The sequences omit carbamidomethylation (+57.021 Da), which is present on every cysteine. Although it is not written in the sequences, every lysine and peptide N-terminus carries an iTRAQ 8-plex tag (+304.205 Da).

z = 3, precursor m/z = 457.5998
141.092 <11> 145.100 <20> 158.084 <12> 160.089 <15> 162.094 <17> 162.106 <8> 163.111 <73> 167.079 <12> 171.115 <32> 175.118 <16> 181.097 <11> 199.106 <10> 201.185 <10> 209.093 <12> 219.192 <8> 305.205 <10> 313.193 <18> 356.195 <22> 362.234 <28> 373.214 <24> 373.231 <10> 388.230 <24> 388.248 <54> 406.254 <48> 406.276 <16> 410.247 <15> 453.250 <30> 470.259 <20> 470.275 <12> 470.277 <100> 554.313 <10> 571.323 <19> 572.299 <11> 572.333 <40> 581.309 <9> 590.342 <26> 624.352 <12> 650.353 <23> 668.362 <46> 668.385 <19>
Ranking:
- TPSLPTPPTR (secure, 99%)
Mods: only the fixed ones | Formula: C54[13C]7H103N16[15N]O18 | Calculated mass: 1369.7872 Da | Precursor error: -7.0 ppm | Share of listed intensity explained: 34% | Bond coverage: 7 of 9 | Source protein: Microtubule-associated protein (MAPT, A0ABI7XG37) | Taxon: Felis catus | Observed mass: 1369.778 Da | Order not fixed by the main ion series: P2-S3, P8-T9
Fragment ions: y1 175.118, y3 373.214, y4 470.275, y5 571.323, y6 668.362, b1 406.254, b3 590.342, y3-NH3 356.195, y4-NH3 453.250, y6-H2O 650.353, b3-H2O 572.333

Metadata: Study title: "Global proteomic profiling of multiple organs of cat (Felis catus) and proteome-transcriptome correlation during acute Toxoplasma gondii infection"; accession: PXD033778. Sample: Felis catus. Cats were orally infected with Toxoplasma gondii PRU cysts or given PBS, and six organs were harvested on day 7 post-infection. iTRAQ 8-plex proteomics compared infected and control cats in each organ. The sample: time: 7 days post-infection. Peptides were produced with trypsin as the protease. Measurements were performed with TripleTOF 5600 as the instrument.